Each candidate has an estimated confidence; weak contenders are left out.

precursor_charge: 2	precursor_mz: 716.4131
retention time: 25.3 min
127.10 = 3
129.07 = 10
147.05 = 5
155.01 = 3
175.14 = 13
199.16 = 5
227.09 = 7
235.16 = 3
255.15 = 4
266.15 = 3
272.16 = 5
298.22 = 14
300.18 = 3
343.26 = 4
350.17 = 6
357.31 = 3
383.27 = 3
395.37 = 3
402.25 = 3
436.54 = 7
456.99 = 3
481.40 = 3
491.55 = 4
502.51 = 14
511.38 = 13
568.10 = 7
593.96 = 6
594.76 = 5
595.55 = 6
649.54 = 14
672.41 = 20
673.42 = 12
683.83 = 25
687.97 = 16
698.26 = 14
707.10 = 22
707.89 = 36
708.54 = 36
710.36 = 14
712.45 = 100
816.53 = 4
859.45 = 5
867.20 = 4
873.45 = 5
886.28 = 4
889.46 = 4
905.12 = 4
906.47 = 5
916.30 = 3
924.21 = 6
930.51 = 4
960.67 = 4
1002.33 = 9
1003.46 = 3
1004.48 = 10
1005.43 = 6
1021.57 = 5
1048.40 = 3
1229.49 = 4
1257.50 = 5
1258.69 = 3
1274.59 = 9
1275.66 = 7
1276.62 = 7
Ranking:
- IIALPHDNRQVR | very high
Modifications: none
Molecular formula: C62H106N22O17
Theoretical neutral mass: 1430.8106 Da
Intensity explained: 26%
Backbone bonds with an ion: 6 of 11
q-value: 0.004
Source protein: WD repeat-containing protein 37 (Wdr37, Q8CBE3)
Taxon: Mus musculus
Observed mass: 1430.812 Da
Order not shown by the fragments: P5-D7, N8-R9, Q10-V11
Peak annotations: 175.14 is y1, 199.16 is a2, 227.09 is b2, 298.22 is b3, 383.27 is a4, 402.25 is y3, 502.51 is y8-H2O++, 511.38 is y8++, 672.41 is y5, 707.89 is prec-H2O++, 906.47 is y7-H2O, 1004.48 is y8-NH3, 1005.43 is y8-NH3 isotope, 1021.57 is y8

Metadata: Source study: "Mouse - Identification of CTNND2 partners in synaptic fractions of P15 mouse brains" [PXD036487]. The origin of the sample is Mus musculus. Conditions of this sample: strain: Swiss; material: brain synaptic membrane fraction; time: postnatal day 15. enzyme=trypsin. Instrument: Orbitrap Fusion; fragmentation: HCD. Fragment m/z values are accurate only to about 0.5.